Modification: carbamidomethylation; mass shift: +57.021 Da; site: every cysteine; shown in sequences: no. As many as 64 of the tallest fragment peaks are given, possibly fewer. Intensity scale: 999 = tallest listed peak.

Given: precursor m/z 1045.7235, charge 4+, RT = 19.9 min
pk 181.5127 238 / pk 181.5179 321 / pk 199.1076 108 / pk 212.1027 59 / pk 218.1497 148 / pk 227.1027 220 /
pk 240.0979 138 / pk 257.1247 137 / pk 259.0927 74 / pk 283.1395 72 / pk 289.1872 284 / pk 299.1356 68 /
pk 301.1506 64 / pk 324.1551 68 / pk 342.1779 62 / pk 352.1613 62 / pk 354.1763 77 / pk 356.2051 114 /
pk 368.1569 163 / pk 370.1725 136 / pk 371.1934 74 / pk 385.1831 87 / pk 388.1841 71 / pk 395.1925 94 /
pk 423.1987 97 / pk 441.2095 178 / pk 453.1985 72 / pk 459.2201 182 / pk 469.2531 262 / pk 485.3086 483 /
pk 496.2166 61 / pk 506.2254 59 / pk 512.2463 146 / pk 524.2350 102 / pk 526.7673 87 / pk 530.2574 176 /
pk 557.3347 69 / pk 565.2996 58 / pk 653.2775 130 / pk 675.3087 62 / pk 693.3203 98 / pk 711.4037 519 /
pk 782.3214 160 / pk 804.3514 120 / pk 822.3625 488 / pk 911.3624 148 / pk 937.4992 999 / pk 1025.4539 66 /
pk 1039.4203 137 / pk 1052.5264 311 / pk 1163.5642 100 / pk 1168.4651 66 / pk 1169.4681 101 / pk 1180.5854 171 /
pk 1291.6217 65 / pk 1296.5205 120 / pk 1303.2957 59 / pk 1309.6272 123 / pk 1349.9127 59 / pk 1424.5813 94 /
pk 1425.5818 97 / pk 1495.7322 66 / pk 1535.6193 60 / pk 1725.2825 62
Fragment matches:
mz,ion
218.1497,y2
289.1872,y3
485.3086,y5
711.4037,y7
356.2051,y7 2+
937.4992,y9
469.2531,y9 2+
1052.5264,y10
526.7673,y10 2+
1180.5854,y11
1309.6272,y12
388.1841,b5
459.2201,b6
530.2574,b7
693.3203,b8
822.3625,b9
1163.5642,y11-NH3
1291.6217,y12-H2O
299.1356,b4-H2O
370.1725,b5-H2O
441.2095,b6-H2O
512.2463,b7-H2O
675.3087,b8-H2O
804.3514,b9-H2O
199.1076,int EP-CO
227.1027,int EP
257.1247,int QQ
259.0927,int EE
301.1506,int ASAA
324.1551,int EPP
371.1934,int QLE
385.1831,int QQQ
395.1925,int EPPA
453.1985,int PEPE
524.2350,int PPAEE
565.2996,int PEPVAA
653.2775,int PPAEEE
Suggested sequence: SASAAAAYEPPAEEEEEQEQQQQQQLEQDPEPEPVAAK
Confidence in the match: 90%
Modifications: none
Calculated mass: 4178.8676 Da
Precursor error: -0.7 ppm
Share of listed intensity explained: 71%
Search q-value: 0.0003
Taxon: Chlamydomonas reinhardtii
Observed mass: 4178.865 Da
Residues the ladder does not order: S1-A5, P10-L26, P30-E31, P32-E33, P34-V35, A37-K38

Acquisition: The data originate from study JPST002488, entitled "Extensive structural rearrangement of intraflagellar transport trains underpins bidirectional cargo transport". The sample is from Chlamydomonas reinhardtii. Experimental condition: strain: CC-4422 (dhc1b-3, mt+); genotype: dhc1b-3 temperature-sensitive dynein-2 heavy chain mutant; material: cilia; treatment: 34 °C for 10 hours, in situ DSSO cross-linking; medium: Tris-acetate-phosphate (TAP); extract: DSSO cross-linked peptides, size exclusion chromatography fraction; fraction: SEC B2. Cleavage enzyme: trypsin. Instrument: Orbitrap Eclipse.